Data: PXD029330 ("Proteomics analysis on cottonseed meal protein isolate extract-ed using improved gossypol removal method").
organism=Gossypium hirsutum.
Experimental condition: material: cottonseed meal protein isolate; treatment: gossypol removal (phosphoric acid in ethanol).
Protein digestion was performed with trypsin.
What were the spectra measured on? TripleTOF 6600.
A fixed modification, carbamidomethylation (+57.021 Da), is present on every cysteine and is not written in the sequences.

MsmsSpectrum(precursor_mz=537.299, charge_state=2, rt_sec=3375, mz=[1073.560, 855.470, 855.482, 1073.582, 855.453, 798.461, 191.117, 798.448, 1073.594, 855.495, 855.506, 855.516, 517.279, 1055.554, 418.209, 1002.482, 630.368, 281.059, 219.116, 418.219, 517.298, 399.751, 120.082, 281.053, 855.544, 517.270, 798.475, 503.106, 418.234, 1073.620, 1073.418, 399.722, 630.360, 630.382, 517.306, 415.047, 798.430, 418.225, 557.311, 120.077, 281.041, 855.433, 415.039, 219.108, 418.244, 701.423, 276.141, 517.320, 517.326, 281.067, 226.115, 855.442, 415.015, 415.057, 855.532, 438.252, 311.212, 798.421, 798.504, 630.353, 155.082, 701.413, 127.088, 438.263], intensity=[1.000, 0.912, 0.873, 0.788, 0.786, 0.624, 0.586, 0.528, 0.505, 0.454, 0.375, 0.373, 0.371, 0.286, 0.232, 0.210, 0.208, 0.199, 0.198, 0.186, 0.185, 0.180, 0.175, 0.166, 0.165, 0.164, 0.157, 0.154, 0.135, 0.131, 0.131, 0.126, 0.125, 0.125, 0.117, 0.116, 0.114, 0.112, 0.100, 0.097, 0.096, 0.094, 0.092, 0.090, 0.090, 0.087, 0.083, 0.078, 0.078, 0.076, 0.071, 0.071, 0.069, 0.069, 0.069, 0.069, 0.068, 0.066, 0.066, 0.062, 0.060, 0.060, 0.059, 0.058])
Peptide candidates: {"AFGPALVGWR": "high, 99%"}
PTMs: none | Intensity explained: 29% | Bonds covered: 6 of 9 | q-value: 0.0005 | Measured neutral mass: 1072.583 Da | Order taken from the database: A1-F2, G8-R10
Explained peaks:
120.082,immonium F
191.117,a2
219.116,b2
418.219,y3
517.279,y4
557.311,b6
630.368,y5
701.413,y6
798.461,y7
855.482,y8
1073.582,precursor